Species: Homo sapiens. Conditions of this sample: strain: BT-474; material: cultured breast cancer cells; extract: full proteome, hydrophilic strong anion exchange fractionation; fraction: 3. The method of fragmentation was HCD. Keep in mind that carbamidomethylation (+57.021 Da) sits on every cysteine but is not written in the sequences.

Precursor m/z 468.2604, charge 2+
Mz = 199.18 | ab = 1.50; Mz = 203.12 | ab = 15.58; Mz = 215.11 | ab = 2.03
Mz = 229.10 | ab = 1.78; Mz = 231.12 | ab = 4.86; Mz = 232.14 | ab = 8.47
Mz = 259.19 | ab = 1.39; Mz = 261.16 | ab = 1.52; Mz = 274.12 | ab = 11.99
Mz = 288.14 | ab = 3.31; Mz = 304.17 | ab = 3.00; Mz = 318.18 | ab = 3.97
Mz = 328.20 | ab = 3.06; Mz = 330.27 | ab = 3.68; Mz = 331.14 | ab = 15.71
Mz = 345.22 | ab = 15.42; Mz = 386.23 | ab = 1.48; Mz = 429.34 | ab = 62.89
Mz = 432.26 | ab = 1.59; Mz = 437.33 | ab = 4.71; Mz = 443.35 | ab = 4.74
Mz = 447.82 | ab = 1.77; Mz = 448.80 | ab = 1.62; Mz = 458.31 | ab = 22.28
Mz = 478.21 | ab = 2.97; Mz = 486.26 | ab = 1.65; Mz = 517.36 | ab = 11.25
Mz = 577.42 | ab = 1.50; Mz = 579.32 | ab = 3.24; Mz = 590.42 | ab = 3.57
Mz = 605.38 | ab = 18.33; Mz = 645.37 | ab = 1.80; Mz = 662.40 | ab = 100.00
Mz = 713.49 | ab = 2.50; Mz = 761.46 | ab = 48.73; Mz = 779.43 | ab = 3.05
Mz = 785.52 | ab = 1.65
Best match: [Carbamyl]-MVGFIIGR
Conf.: high
Runners-up: -
PTMs: carbamylation on the N-terminus; Elemental formula: C42H70N12O10S; Calculated monoisotopic mass: 934.5059 Da; Precursor error: +0.4 ppm; Backbone bonds with an ion: 6 of 7; Observed mass: 934.506 Da
Fragment ions: 662.40 -> y6 | 761.46 -> y7 | 458.31 -> y4 | 605.38 -> y5 | 331.14 -> b3 | 345.22 -> y3 | 274.12 -> b2 | 232.14 -> y2 | 318.18 -> GFI internal | 328.20 -> y3-NH3 | 304.17 -> VGF internal | 478.21 -> b4 | 215.11 -> y2-NH3 | 645.37 -> y6-NH3 | 261.16 -> FI internal